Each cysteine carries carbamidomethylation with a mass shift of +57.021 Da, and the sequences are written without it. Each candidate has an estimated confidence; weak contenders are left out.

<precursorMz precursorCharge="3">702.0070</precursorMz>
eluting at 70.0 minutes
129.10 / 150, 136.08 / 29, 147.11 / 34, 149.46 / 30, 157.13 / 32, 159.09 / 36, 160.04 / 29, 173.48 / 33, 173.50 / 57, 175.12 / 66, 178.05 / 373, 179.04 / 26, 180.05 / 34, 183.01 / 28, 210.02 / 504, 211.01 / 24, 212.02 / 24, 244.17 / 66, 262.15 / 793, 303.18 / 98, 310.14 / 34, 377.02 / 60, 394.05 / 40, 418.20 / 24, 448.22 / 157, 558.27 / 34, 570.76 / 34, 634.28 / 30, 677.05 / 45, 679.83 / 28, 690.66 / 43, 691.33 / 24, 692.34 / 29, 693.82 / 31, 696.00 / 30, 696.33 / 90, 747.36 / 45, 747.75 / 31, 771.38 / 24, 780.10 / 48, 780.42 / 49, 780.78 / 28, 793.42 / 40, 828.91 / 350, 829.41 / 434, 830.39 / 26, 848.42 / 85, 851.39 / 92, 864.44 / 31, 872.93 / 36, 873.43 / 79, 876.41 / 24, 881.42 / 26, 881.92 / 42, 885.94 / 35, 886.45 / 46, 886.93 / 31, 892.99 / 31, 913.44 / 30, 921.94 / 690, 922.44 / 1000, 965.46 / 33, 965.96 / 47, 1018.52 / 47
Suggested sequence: WREEQTERLEALDAN[Deamidated]SR, confident
Chemical formula: C87H138N28O33 | Monoisotopic mass: 2102.9981 Da | Precursor error: +0.5 ppm | Bonds covered: 10 of 16 | Neutral mass: 2102.999 Da
Labelled peaks: y1 at 175.12; y2 at 262.15; y4 at 448.22; y7 at 747.36; y8 at 876.41; y15++ at 881.42; b6 at 830.39; b8++ at 558.27; b12++ at 771.38; b13++ at 828.91; b14++ at 864.44; b15++ at 921.94; b16++ at 965.46; y12-NH3++ at 679.83; b15-NH3++ at 913.44; precursor-H2O+++ at 696.00; precursor-NH3+++ at 696.33; W immonium at 159.09; b13++ isotope at 829.41; y15++ isotope at 881.92; b15++ isotope at 922.44; b16++ isotope at 965.96

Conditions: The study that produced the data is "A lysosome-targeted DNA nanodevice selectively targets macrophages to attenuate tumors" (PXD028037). The sample under study is from Mus musculus. Digestion: trypsin. Precursors were fragmented using HCD; instrument: Orbitrap Fusion Lumos.